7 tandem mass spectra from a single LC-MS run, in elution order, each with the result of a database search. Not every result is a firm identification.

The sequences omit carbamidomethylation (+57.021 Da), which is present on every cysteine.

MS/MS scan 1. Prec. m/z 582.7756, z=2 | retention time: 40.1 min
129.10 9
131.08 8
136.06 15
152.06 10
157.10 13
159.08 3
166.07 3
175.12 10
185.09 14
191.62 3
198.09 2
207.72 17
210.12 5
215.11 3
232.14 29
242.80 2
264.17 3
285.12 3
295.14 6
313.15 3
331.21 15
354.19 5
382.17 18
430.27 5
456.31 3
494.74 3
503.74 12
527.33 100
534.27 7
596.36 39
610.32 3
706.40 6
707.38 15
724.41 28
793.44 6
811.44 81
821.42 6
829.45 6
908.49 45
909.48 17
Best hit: GTPSQS(+79.97)PVVGR
How sure: 98%
Precursor error: +2.6 ppm
Protein match: Arf-GAP domain and FG repeat-containing protein 1 (Agfg1, Q8K2K6)
Species: Mus musculus
Ion assignments:
129.10: int. VG-CO
131.08: a2
157.10: int. VG
159.08: b2
175.12: y1
185.09: int. PS
215.11: y2-NH3
232.14: y2
264.17: y5++
331.21: y3
430.27: y4
494.74: y9-H2O++
503.74: y9++
527.33: y5
596.36: y6-H3PO4
724.41: y7-H3PO4
811.44: y8-H3PO4
908.49: y9-H3PO4

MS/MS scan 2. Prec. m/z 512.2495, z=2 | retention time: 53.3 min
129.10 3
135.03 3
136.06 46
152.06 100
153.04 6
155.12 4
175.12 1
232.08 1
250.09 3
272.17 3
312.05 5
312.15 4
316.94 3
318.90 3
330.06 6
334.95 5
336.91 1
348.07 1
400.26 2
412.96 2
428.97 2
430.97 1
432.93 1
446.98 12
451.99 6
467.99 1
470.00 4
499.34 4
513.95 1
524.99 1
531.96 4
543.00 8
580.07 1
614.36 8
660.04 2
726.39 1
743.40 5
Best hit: S(+79.97)LEDVKPR
How sure: 90%
Precursor error: +4.6 ppm
Protein match: Protein PRRC2C (Prrc2c, Q3TLH4)
Species: Mus musculus
Ion assignments:
175.12: y1
272.17: y2
312.15: b3-H3PO4
400.26: y3
499.34: y4
614.36: y5
743.40: y6

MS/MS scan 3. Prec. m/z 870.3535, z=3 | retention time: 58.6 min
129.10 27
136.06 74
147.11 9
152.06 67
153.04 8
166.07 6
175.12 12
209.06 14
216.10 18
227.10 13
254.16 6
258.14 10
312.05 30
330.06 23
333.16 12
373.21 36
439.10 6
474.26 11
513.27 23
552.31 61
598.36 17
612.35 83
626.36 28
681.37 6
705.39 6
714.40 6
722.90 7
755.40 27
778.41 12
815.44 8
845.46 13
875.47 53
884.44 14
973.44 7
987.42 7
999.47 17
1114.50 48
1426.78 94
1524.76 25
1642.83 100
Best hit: RPSTAIEEDDEDS(+79.97)PSECHTPEK
How sure: 80%
Competing matches: RPSTAIEEDDEDSPS(+79.97)ECHTPEK (prob. 10%); RPSTAIEEDDEDSPSECHT(+79.97)PEK (prob. 5%)
Localization is not certain.
Protein match: Apoptosis-resistant E3 ubiquitin protein ligase 1 (Arel1, Q8CHG5)
Species: Mus musculus
Ion assignments for the first candidate:
129.10: y1-H2O
147.11: y1
254.16: b2
258.14: y2-H2O
373.21: y3
474.26: y4
513.27: b5
626.36: b6
755.40: b7
884.44: b8
987.42: y8
999.47: b9
1114.50: b10

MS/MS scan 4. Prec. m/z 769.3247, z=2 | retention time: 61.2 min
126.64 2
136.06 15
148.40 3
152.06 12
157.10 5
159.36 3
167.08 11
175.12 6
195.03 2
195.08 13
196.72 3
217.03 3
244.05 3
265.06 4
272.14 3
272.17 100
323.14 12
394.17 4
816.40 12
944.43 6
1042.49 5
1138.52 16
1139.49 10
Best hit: TMPS(+79.97)PQAETQDPR
How sure: 75%
Competing matches: T(+79.97)MPSPQAETQDPR (prob. 10%)
Localization is not certain.
Protein match: DENN domain-containing protein 1A (Dennd1a, Q8K382)
Species: Mus musculus
Ion assignments for the first candidate:
175.12: y1
265.06: int. PS(+79.97)
272.17: y2
816.40: y7
944.43: y8

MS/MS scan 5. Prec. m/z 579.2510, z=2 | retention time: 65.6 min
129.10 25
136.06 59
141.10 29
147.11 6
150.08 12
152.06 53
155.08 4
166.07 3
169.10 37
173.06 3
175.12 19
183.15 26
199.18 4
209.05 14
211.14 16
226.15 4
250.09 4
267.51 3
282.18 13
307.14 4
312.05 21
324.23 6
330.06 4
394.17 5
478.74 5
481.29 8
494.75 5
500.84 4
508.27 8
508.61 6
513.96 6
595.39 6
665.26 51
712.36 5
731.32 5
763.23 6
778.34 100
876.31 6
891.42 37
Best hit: APILS(+79.97)DSSCK
How sure: 80%
Competing matches: APILSDS(+79.97)SCK (prob. 15%)
Localization is not certain.
Protein match: Serine protease 1 (PRSS1, P00760)
Species: Bos taurus
Ion assignments for the first candidate:
129.10: y1-H2O
141.10: a2
147.11: y1
169.10: b2
183.15: int. PI-CO
211.14: int. PI
282.18: b3
307.14: y2
324.23: int. PIL
394.17: y3
494.75: y9-H3PO4++
665.26: y6-H3PO4
763.23: y6
778.34: y7-H3PO4
876.31: y7
891.42: y8-H3PO4

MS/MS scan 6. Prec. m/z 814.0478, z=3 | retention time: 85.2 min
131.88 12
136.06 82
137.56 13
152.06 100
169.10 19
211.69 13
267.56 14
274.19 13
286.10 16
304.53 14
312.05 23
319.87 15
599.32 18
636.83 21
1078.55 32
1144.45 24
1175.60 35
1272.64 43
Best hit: (+42.01)-SSDTS(+79.97)PAVVTTPPPPSMPHKER
How sure: 25%
Competing matches: (+42.01)-SSDTSPAVVTT(+79.97)PPPPSMPHKER (prob. 10%); (+42.01)-S(+79.97)SDTSPAVVTTPPPPSMPHKER (prob. 5%)
Localization is not certain.
Ion assignments for the first candidate:
636.83: y11++
1078.55: y9
1175.60: y10
1272.64: y11

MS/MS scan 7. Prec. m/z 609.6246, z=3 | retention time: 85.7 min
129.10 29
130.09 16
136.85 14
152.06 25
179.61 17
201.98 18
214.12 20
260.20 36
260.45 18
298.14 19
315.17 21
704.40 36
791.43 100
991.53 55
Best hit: GGVTGS(+79.97)PEASISGSKGDLK
How sure: 80%
Ion assignments:
129.10: y1-H2O
130.09: y1-NH3
214.12: b3
260.20: y2
298.14: int. PEA
315.17: b4
704.40: y7
791.43: y8
991.53: y10

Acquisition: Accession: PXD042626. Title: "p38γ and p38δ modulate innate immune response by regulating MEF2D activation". The origin of the sample is Mus musculus. The study asks which substrates the alternative p38 kinases p38γ and p38δ phosphorylate in LPS-stimulated macrophages, using mice expressing kinase-inactive p38γ and lacking p38δ (KIKO), double knockout mice and wild type. Peritoneal macrophages, unstimulated or LPS-stimulated, were compared by phosphoproteomics in triplicate. Peritoneal macrophage lysate (0.5 mg) reduced with TCEP, alkylated with chloroacetamide, trypsin digested; TiO2 phosphopeptide enrichment, HLB desalting; nano reversed-phase LC 240-min gradient, Q Exactive, top-12 data-dependent HCD; PEAKS search. Digest: trypsin. Spectra from Q Exactive HF.